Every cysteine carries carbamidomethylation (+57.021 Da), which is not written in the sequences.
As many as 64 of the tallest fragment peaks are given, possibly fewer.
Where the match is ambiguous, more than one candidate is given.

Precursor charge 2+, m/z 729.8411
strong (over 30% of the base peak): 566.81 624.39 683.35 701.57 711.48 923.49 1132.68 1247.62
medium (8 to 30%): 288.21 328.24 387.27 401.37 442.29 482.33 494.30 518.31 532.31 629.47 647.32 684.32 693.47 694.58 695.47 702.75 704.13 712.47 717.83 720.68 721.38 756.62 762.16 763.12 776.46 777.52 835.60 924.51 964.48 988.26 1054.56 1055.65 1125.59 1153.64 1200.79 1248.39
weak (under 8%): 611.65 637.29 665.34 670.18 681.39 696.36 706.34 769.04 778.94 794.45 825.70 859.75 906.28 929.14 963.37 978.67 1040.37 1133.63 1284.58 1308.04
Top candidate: EGFAMFEDMILR
Match confidence: high
Formula: C65H99N15O19S2
Precursor mass error: -0.5 ppm
Cleavages seen: 9 of 11
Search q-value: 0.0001
Protein: Protein translocase subunit SecA (secA, A0ABT5UN56)
Precursor neutral mass: 1457.668 Da
Residues whose order the peaks leave open: E1-F3
Fragment annotation:
923.49: y7
683.35: b6
776.46: y6
924.51: y7 M+1
1054.56: y8
387.27: b4-H2O
1125.59: y9
518.31: b5-H2O
647.32: y5
777.52: y6 M+1
288.21: y2
532.31: y4
1055.65: y8 M+1
629.47: y5-H2O
401.37: y3
1284.58: b11
1040.37: b9-H2O
794.45: b7-H2O

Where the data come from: Organism(s): Eubacterium limosum. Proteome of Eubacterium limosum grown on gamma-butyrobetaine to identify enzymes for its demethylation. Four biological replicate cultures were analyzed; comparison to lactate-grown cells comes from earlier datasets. Conditions of this sample: strain: ATCC 8486; genome: CP019962.1; material: cells; treatment: gamma-butyrobetaine as growth substrate; dose: 50 mM; medium: defined anaerobic low salt medium. Proteins were subjected to digestion with trypsin. Instrument = Orbitrap Fusion. The fragment scans are low resolution (about ±0.5 m/z).